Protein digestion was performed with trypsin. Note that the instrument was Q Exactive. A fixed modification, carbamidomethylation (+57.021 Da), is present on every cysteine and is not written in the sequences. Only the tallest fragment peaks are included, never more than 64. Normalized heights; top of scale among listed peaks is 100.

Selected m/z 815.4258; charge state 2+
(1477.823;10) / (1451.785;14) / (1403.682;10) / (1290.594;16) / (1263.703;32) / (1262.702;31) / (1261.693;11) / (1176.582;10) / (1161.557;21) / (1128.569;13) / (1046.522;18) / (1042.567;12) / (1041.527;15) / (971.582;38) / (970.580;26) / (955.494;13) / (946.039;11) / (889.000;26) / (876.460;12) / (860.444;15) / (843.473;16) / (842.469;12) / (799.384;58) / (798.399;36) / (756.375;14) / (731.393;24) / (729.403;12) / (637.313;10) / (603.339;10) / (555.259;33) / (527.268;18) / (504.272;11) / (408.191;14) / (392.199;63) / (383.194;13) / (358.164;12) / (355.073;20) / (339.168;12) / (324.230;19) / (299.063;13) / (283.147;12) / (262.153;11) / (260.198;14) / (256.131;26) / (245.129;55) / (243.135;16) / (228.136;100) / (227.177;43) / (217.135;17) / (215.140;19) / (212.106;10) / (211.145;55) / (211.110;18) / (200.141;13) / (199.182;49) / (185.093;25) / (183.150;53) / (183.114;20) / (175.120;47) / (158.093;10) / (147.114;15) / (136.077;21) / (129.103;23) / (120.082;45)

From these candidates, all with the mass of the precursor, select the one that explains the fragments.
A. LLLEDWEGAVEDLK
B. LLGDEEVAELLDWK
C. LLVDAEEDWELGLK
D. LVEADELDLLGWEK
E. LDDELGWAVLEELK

A, i.e. LLLEDWEGAVEDLK. Matches among the b and y ions: 11 for A, 4 for B, 5 for C, 2 for D and 2 for E.

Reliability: 0.99
Fragment ions: y(1)-H2O 129.103 | y(1) 147.114 | a(2) 199.182 | b(2) 227.177 | y(2) 260.198 | y(4) 504.272 | y(5) 603.339 | y(7) 731.393 | y(8) 860.444 | y(9) 1046.522 | y(10) 1161.557 | y(11) 1290.594 | y(12) 1403.682